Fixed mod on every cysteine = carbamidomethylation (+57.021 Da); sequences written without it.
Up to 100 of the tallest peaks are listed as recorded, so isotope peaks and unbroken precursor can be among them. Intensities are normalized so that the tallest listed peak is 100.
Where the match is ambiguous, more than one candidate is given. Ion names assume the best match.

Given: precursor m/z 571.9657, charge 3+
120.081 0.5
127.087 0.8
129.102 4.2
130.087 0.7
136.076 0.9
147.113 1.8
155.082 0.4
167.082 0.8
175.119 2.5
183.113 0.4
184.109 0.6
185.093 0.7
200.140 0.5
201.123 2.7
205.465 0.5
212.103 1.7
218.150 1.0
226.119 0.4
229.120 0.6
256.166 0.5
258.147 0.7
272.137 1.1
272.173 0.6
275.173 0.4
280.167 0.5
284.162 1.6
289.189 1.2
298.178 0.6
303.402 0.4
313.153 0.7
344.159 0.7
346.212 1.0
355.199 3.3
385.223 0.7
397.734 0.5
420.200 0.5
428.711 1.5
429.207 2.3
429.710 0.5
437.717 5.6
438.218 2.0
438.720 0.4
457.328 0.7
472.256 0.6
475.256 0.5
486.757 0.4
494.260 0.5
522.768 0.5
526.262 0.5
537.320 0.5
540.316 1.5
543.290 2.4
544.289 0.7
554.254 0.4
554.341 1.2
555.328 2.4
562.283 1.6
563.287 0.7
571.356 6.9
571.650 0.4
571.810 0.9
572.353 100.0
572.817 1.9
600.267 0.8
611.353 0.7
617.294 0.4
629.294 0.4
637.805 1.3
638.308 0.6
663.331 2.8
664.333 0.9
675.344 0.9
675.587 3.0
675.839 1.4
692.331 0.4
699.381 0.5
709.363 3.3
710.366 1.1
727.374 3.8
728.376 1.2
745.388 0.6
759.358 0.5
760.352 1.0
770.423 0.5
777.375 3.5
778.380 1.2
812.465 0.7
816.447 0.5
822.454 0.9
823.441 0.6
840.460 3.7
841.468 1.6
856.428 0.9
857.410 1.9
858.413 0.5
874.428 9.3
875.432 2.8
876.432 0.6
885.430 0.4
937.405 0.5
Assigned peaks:
- 120.081: b3-H2O^2
- 129.102: y1-H2O
- 130.087: y1-NH3
- 147.113: y1
- 167.082: PS-H2O internal
- 183.113: b2-NH3
- 184.109: PN-CO internal
- 185.093: PS internal
- 200.140: b2
- 201.123: SL internal
- 212.103: PN internal
- 258.147: y2-NH3
- 275.173: y2
- 280.167: PSL-H2O internal
- 298.178: PSL internal
- 313.153: PNT internal
- 344.159: GSQA internal
- 346.212: y3
- 428.711: y8-H2O^2
- 429.207: y8-NH3^2
- 429.710: y8-NH3^2 13C
- 437.717: y8^2
- 438.218: y8^2 13C
- 438.720: y8^2 13C2
- 472.256: b5
- 475.256: y4
- 494.260: y9^2
- 526.262: b6-NH3
- 543.290: b6
- 544.289: b6 13C
- 562.283: y5
- 563.287: y5 13C
- 600.267: PNTSEA internal
- 663.331: y6
- 664.333: y6 13C
- 675.839: b14-H2O^2
- 699.381: a8
- 709.363: b8-H2O
- 710.366: b8-H2O 13C
- 727.374: b8
- 728.376: b8 13C
- 759.358: y7-H2O
- 760.352: y7-NH3
- 777.375: y7
- 778.380: y7 13C
- 812.465: a9
- 822.454: b9-H2O
- 840.460: b9
- 841.468: b9 13C
- 857.410: y8-NH3
- 858.413: y8-NH3 13C
- 874.428: y8
- 875.432: y8 13C
- 876.432: y8 13C2
Possible identities: {"AKGSQAPSLPNTSEAQK": "secure, 99%"}
Modified residues: none | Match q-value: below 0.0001 | From protein: Probable ATP-dependent RNA helicase DDX10 (DDX10, Q13206) | Residues: 599-615 | Protein's organism: Homo sapiens | Stretches of unproven order: A1-K2, G3-Q5, P7-S8

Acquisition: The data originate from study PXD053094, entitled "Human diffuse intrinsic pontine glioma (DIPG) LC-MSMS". The biological material was derived from Homo sapiens. Recorded for this sample: material: anti-Flag immunoprecipitate from whole-cell lysate; extract: Flag affinity pull-down, SDS-PAGE gel bands. The protease used was trypsin. Spectra were recorded on Q Exactive HF using HCD fragmentation.